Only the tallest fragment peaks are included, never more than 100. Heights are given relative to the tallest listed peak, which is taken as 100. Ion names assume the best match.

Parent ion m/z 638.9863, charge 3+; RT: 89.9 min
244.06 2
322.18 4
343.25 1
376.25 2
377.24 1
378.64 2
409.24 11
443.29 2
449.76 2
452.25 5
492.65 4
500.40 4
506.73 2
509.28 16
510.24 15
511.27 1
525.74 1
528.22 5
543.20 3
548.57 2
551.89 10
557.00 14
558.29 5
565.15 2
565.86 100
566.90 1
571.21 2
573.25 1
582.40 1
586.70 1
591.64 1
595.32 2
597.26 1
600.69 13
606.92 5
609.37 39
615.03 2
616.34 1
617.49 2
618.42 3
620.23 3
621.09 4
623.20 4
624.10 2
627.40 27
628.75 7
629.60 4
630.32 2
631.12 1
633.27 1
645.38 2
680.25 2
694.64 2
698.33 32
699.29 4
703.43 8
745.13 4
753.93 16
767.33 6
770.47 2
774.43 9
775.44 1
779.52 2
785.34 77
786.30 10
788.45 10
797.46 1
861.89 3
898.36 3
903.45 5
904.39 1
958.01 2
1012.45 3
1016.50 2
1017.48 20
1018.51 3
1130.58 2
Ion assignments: 322.18 (y2 +FR), 409.24 (y3 +S), 510.24 (y4 +T), 698.33 (y6 +GM), 785.34 (y7 +S), 898.36 (y8 +I), 1012.45 (y9 +N), 506.73 (y9^2), 558.29 (b3 +[TMT6plex]-LSQ), 645.38 (b4 +S), 774.43 (b5 +E), 903.45 (b6 +E), 1017.48 (b7 +N), 509.28 (b7^2), 1130.58 (b8 +I), 565.86 (b8^2), 609.37 (b9^2 +S), 703.43 (b11^2 +GM), 753.93 (b12^2 +T), 623.20 (y5-H2O), 680.25 (y6-H2O), 767.33 (y7-H2O), 500.40 (b7-H2O^2), 557.00 (b8-H2O^2), 788.45 (b13-H2O^2), 861.89 (b14-H2O^2), 600.69 (b9-H2O^2 or b9-NH3^2), 627.40 (b4-H2O or y11-NH3^2), 511.27 (y4 iso1), 624.10 (y5-H2O iso1), 699.29 (y6 iso1), 775.44 (b5 iso1), 786.30 (y7 iso1), 904.39 (b6 iso1), 1018.51 (b7 iso1)
Best match: [TMT6plex]-LSQSEENISGMTSFR (confident, 99%)
Calculated mass: 1913.9356 Da
Matched intensity: 82%
Bonds covered: 10 of 14
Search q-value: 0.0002
Precursor neutral mass: 1913.937 Da
Order not shown by the fragments: L1-Q3, G10-M11, F14-R15

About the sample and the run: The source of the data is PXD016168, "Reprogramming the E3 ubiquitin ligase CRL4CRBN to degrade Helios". This one is from Homo sapiens. The sample: run type: fraction series; strain: Jurkat; material: cells; health: T-cell acute lymphoblastic leukemia cell line; time: 4 hours; tmt channels: vehicle (DMSO) x3, ALV1 1 µM, ALV2 1 µM; fraction: 4. Digestion protease: trypsin. Run on Orbitrap Fusion Lumos, fragmented with CID. The fragment scans are low resolution (about ±0.5 m/z).